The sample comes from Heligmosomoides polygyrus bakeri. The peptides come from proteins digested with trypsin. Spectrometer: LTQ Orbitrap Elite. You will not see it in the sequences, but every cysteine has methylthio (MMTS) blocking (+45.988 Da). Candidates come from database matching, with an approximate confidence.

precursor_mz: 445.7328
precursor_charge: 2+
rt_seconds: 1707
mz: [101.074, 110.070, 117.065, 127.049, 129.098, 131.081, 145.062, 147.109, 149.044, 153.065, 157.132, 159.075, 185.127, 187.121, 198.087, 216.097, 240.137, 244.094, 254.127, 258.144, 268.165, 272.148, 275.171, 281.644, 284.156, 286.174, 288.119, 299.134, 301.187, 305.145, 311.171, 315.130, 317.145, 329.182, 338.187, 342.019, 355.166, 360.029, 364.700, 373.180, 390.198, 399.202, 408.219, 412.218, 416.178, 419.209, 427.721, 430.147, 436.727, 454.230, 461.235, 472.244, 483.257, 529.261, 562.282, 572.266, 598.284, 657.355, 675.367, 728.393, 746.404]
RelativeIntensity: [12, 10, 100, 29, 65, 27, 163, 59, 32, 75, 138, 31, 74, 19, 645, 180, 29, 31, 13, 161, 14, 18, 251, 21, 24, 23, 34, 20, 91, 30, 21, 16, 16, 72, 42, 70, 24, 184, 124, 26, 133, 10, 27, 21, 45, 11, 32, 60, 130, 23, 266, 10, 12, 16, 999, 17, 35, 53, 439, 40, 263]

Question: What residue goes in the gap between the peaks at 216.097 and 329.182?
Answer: The peaks are 113.085 apart, matching leucine or isoleucine (L/I) with residue mass 113.084.

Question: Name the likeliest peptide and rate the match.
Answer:
1. GSALTADQK (0.99)

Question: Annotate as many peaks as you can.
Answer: 562.282 (y5) | 198.087 (b3-H2O) | 675.367 (y6) | 461.235 (y4) | 746.404 (y7) | 275.171 (y2) | 216.097 (b3) | 145.062 (b2) | 258.144 (y2-NH3) | 157.132 (int AL-CO) | 390.198 (y3) | 436.727 (p-H2O++) | 364.700 (y7-H2O++) | 117.065 (a2) | 301.187 (a4) | 185.127 (int AL) | 329.182 (b4) | 657.355 (y6-H2O) | 416.178 (int TADQ) | 338.187 (y6++) | 728.393 (y7-H2O) | 598.284 (b7-H2O) | 288.119 (int TAD) | 159.075 (int SA) | 244.094 (int DQ) | 127.049 (b2-H2O) | 408.219 (y8-H2O++) | 131.081 (int SA-CO) | 286.174 (int ALT) | 311.171 (b4-H2O) | 412.218 (b5-H2O) | 281.644 (y5++) | 315.130 (int ADQ) | 268.165 (int ALT-H2O) | 483.257 (b6-H2O)

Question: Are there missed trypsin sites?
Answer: No missed cleavages.